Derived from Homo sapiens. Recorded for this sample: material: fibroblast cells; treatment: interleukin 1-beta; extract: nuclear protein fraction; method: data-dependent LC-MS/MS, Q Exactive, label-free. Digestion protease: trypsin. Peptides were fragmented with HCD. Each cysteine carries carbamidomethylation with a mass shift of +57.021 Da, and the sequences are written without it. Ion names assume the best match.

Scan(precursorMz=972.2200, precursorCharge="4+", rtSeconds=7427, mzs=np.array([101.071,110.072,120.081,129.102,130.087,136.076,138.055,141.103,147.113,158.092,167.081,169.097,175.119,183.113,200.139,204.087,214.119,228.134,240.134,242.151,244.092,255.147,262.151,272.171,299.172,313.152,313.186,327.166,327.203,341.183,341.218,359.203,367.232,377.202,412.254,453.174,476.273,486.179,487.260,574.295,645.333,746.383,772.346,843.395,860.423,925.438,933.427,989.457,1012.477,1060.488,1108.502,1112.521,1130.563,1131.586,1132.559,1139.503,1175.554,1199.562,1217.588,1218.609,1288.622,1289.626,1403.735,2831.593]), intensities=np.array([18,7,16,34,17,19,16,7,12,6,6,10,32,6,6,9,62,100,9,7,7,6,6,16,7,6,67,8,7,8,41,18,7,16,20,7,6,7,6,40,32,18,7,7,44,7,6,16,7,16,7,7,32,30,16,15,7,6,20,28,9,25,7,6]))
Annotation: 175.119 = y1, 272.171 = y2, 359.203 = y3, 487.260 = y4, 574.295 = y5, 645.333 = y6, 746.383 = y7, 860.423 = y8, 989.457 = y9, 1060.488 = y10, 228.134 = b2, 341.218 = b3, 412.254 = b4, 158.092 = y1-NH3, 255.147 = y2-NH3, 843.395 = y8-NH3, 200.139 = a2, 240.134 = APA internal, 299.172 = NLA internal, 313.152 = PTN internal, 341.183 = PAAT internal, 101.071 = Q immonium, 110.072 = H immonium
Best match: LNLAPAATTSNEPSGN(deam)NPPTHLSLDPTNAENTASQSPR - 20%; LNLAPAATTSNEPSGNN(deam)PPTHLSLDPTNAENTASQSPR - 20%; LNLAPAATTSN(deam)EPSGNNPPTHLSLDPTNAENTASQSPR - 20%; LNLAPAATTSNEPSGNNPPTHLSLDPTN(deam)AENTASQSPR - 15%
Same sequence; the site is what is uncertain.
Precursor neutral mass: 3884.851 Da